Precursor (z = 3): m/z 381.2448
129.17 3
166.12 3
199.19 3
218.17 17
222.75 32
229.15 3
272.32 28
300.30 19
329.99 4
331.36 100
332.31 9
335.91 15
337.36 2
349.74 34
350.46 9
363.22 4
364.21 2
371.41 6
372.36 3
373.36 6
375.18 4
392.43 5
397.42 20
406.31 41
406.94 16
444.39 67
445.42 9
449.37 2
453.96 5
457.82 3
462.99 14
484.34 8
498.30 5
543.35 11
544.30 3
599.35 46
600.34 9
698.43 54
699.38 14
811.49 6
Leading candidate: KIELDVLIAK
ID confidence: confident
Other candidates: nothing close
Modifications: none; Formula: C53H96N12O15; Calculated mass: 1140.7118 Da; Share of listed intensity explained: 85%; Residues whose order the peaks leave open: K1-L4, A9-K10
Assignments:
y2	218.17
y3	331.36
y3++	166.12
y4	444.39
y4++	222.75
y5	543.35
y5++	272.32
y6++	329.99
b4	484.34
b5	599.35
b5++	300.30
b6	698.43
b6++	349.74
b7	811.49
b7++	406.31
b8++	462.99
y1-H2O	129.17
b7-H2O++	397.42
b8-H2O++	453.96
y4 isotope	445.42
y5 isotope	544.30
b5 isotope	600.34
b6 isotope	699.38

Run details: Organisms in this study: Bathymodiolus thermophilus and Bathymodiolus azoricus. Proteins were subjected to digestion with trypsin. Fragment tolerance: 0.5 m/z.